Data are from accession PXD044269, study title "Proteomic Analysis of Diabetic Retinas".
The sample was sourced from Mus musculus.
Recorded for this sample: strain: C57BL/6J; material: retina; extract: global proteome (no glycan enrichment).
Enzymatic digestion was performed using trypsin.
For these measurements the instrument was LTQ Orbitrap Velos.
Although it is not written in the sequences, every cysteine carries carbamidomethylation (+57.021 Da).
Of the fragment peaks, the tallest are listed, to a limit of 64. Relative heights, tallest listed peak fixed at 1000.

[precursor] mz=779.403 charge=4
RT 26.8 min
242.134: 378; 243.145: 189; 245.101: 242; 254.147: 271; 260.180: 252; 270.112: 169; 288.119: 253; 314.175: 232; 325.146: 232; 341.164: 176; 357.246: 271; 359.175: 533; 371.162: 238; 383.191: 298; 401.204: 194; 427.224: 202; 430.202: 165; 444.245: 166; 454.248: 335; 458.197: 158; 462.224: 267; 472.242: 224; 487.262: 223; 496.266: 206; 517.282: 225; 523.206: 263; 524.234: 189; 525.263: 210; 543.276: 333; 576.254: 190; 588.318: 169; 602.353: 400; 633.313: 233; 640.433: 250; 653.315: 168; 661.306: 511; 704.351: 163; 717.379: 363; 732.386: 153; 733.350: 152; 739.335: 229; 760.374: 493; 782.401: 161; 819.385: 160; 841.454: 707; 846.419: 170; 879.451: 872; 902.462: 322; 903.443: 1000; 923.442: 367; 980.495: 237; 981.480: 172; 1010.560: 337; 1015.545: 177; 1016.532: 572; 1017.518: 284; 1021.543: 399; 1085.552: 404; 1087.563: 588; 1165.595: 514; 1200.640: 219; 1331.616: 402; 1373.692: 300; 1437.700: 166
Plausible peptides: {"ALSDHHVYLEGTLLKPNM[+15.9949]VTPGHACPIK": "90%"}
PTMs: oxidation on M18 | Matched intensity: 33% | Bonds covered: 10 of 27 | From protein: Fructose-bisphosphate aldolase C (Aldoc, P05063) | Residues: 216-243 | Residues whose order the peaks leave open: A1-H6, L9-K15, P16-V19, G22-H23, P26-K28
Assigned peaks:
mz,ion
254.15,b3-H2O
288.12,internal EGT
357.25,y3
383.19,y7-NH3++
401.20,internal LEGT
462.22,b8++
517.28,y4
523.21,internal PGHAC
588.32,y5
633.31,a6
653.32,b12-H2O++
661.31,b6
760.37,b7
782.40,y7
879.45,y8
923.44,b8
980.50,y9
1087.56,y20-H2O++
1373.69,y13-CH4SO
1437.70,y13
Likely co-fragmented peptide: ASAELALGENNEVLK (2+), giving b5 472.24, b6 543.28, y5 602.35, y8 902.46, y9 1015.55